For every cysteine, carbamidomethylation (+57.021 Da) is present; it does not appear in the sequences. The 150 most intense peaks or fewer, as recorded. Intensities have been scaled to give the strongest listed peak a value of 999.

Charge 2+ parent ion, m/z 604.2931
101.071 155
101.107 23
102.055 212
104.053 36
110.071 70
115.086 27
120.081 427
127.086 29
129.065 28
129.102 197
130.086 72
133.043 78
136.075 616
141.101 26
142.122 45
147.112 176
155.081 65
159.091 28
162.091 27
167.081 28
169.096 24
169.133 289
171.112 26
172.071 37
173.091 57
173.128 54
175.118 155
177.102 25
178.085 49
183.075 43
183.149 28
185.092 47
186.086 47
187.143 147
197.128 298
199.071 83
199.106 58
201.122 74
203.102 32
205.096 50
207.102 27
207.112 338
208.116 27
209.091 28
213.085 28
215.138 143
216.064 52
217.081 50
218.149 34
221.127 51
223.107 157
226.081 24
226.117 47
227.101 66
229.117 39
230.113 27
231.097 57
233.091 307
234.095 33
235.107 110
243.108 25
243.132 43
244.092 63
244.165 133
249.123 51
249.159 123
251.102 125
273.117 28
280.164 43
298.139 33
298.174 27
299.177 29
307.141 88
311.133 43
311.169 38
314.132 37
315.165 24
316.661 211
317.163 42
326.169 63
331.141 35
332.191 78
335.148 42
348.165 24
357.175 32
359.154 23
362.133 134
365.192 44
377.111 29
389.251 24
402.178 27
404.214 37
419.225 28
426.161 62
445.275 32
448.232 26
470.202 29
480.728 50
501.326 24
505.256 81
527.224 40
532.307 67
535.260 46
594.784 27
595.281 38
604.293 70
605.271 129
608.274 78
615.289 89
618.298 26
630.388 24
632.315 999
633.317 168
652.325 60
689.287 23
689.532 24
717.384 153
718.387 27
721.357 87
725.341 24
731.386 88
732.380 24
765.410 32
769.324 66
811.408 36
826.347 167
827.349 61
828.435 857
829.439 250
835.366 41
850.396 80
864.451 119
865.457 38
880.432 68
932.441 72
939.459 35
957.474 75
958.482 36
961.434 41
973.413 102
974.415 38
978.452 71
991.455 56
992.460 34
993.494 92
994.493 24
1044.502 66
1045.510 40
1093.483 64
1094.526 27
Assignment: YSEPVPSICR (confident)
Calculated mass: 1206.5703 Da | Bonds covered: 9 of 9 | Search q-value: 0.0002 | Measured neutral mass: 1206.572 Da | Residues whose order the peaks leave open: none
Peak annotations:
y1 +R	175.12
y2 +C	335.15
y3 +I	448.23
y4 +S	535.26
y5 +P	632.32
y5++	316.66
y6 +V	731.39
y7 +P	828.44
y8 +E	957.47
y9 +S	1044.50
b2 +YS	251.10
y5-NH3	615.29
y7-NH3	811.41
y8-H2O	939.46
b2-H2O	233.09
b3-H2O	362.13
a2	223.11
precursor-H2O++	595.28
precursor++	604.29
internal-PSI-H2O	280.16
internal-PSI	298.17
internal-SEP	314.13
internal-EPV	326.17
imm. E	102.06
imm. C(cam)	133.04
imm. Y	136.08
b2-H2O M+1	234.10
y5++ M+1	317.16
y5 M+1	633.32
y7 M+1	829.44
y8 M+1	958.48
y9 M+1	1045.51

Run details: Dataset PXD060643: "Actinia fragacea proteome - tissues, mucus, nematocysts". Taxon: Actinia fragacea. Sample conditions: extract: SDT buffer protein extract, trypsin digest. Protease used: trypsin. The instrument used was Q Exactive HF.